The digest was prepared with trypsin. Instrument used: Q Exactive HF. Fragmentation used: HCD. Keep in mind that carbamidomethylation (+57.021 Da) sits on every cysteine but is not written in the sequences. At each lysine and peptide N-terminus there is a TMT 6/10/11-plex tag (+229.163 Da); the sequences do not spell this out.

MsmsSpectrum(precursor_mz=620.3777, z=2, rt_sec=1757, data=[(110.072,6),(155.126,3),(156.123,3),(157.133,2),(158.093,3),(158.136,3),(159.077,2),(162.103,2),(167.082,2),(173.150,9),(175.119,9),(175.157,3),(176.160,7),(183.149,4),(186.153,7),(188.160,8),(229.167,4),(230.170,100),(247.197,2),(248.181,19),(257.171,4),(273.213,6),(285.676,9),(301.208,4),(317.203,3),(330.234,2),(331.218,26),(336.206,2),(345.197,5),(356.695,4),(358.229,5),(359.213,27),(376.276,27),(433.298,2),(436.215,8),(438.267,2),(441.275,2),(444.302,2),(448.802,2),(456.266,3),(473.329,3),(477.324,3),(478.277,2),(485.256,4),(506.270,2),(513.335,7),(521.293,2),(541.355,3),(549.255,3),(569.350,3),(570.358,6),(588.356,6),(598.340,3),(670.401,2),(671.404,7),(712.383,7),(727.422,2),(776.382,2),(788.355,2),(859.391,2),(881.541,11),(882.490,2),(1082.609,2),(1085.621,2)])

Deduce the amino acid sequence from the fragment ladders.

The precursor's neutral mass is 1238.741 Da, given m/z 620.3777 and charge 2+.

Stepping through the y ions from the C-terminus, beginning from water plus a proton (19.018):
y1 376.276: +357.258 = K(+229.16)
y2 513.335: +137.059 = H
y3 570.358: +57.023 = G
y4 671.404: +101.046 = T
y6 881.541: +210.137 = a gap consistent with L/I + P
What is left from the last y ion to MH+: 358.21 = E with the terminal +229.16

b ladder (N-terminus first), start = proton (1.007):
b1 359.213: +358.206 = E with the terminal +229.16
b2 456.266: +97.053 = P
b3 569.350: +113.084 = L/I
b4 670.401: +101.051 = T
b5 727.422: +57.021 = G
Last b ion to whole peptide (MH+, less water): 494.32 = a gap consistent with H + K(+229.16)

We match the spectrum to EPITGHK, calculated mass 1238.739 Da. These steps cannot tell L from I.

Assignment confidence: very strong, 99%
Interpreted peaks: 376.28: y1, 513.34: y2, 570.36: y3, 671.40: y4, 336.21: y4²⁺, 881.54: y6, 441.28: y6²⁺, 359.21: b1, 456.27: b2, 569.35: b3, 670.40: b4, 727.42: b5, 331.22: a1, 541.36: a3, 506.27: PITGH internal, 110.07: Imm-H, 230.17: cleaved tag